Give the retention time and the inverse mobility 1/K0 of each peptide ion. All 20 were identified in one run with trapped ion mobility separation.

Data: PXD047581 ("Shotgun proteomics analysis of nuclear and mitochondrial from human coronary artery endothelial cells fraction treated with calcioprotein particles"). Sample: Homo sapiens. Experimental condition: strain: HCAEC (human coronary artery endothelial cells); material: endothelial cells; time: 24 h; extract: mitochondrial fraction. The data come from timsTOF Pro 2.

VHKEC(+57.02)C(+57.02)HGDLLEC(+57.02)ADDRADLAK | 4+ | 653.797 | 14.9 min | 0.906
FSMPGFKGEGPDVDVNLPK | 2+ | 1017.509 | 39.4 min | 1.163
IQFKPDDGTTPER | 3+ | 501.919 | 14.2 min | 0.795
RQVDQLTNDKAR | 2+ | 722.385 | 7.5 min | 0.939
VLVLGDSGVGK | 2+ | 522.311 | 22.8 min | 0.854
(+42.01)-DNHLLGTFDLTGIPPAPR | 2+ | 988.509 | 47.5 min | 1.157
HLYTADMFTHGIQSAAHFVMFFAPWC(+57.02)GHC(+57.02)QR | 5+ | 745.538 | 51.7 min | 0.964
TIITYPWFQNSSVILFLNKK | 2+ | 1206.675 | 51.1 min | 1.372
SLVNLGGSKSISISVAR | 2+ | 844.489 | 31.1 min | 1.154
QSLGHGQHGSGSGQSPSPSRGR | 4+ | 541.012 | 7.1 min | 0.830
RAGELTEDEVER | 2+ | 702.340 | 10.2 min | 0.964
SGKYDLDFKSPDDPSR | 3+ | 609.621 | 17.9 min | 0.846
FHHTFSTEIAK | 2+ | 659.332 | 11.3 min | 0.942
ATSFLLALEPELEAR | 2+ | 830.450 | 48.8 min | 1.090
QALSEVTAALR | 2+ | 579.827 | 27.4 min | 0.867
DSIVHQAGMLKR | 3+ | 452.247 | 13.7 min | 0.744
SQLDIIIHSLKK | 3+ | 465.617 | 30.7 min | 0.759
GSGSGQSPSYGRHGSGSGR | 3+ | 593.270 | 6.8 min | 0.806
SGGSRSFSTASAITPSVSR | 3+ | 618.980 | 18.1 min | 0.898
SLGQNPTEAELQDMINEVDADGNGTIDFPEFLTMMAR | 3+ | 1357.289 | 54.4 min | 1.169